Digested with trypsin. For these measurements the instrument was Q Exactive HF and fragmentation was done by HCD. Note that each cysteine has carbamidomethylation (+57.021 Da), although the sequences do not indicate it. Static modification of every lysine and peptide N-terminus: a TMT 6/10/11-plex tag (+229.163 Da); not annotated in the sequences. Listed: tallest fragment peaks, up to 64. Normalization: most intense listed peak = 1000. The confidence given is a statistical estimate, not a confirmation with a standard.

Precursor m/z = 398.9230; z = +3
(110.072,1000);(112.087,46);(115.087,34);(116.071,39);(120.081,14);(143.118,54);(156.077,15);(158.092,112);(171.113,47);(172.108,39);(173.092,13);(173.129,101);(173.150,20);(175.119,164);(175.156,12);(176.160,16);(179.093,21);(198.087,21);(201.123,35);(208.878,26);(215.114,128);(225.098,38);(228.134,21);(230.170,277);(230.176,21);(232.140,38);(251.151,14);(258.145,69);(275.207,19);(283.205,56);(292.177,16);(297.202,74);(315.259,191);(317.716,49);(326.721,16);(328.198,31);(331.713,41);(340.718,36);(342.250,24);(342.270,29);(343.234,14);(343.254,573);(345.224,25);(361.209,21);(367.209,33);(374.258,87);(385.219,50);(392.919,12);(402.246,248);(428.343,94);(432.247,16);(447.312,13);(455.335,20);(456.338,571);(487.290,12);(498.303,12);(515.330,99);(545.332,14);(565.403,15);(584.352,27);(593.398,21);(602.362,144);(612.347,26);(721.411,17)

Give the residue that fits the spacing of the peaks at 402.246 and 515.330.
The match is leucine or isoleucine (L/I): gap 113.084, residue mass 113.084.

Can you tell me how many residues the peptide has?
9 amino acid residues.

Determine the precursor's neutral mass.
1193.747 Da, calculated as (m/z − 1.00728) × 3.

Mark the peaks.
{"y1": 175.119, "y2": 232.140, "y3": 345.224, "y4": 402.246, "y5": 515.330, "y6": 602.362, "b1": 343.254, "b2": 456.338, "b3": 593.398, "b3^2+": 297.202, "b4^2+": 340.718, "y1-17": 158.092, "y2-17": 215.114, "y3-17": 328.198, "y4-17": 385.219, "y5-17": 498.303, "y6-18": 584.352, "y7-18": 721.411, "y7-18^2+": 361.209, "b4-18^2+": 331.713, "a1": 315.259, "a2": 428.343, "a3": 565.403, "prec-18^3+": 392.919, "int(LG-28)": 143.118, "int(LG)": 171.113, "int(SL-28)": 173.129, "int(SL)": 201.123, "int(HS)": 225.098, "int(GLG)": 228.134, "int(LH)": 251.151, "int(SLG)": 258.145, "H immonium": 110.072, "R-17 immonium": 112.087, "cleaved tag": 230.170}

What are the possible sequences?
1. LLHSLGLGR | almost certain, 99%

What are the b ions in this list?
b1, b2, b3 and b4.

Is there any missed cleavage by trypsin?
Zero.

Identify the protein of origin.
Zinc transporter ZIP5 (SLC39A5, Q6ZMH5), residues 61 to 69.